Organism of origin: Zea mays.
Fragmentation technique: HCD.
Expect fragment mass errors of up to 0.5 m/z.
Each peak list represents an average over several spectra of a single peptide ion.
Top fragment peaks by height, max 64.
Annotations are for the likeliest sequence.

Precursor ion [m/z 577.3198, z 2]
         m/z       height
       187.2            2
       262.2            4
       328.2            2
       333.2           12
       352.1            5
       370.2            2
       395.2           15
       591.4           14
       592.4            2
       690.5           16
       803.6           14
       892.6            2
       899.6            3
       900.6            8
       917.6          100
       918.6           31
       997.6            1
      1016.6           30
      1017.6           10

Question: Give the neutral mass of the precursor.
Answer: 1152.625 Da, which is the difference m/z − 1.00728 multiplied by 2.

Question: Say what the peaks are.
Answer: 262.2 = y2, 591.4 = y5, 690.5 = y6, 803.6 = y7, 917.6 = y8, 1016.6 = y9, 892.6 = b8, 899.6 = y8-H2O, 900.6 = y8-NH3, 333.2 = b3-H2O, 592.4 = y5 M+1, 918.6 = y8 M+1, 1017.6 = y9 M+1

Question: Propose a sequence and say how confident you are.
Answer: HVNLVSELSR, probability 99%

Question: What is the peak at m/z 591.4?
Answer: m/z: 591.4 | Ion: y5 | Description: the last 5 residues (SELSR), charge 1+

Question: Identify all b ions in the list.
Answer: b8.

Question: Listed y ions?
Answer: y2, y5, y6, y7, y8 and y9.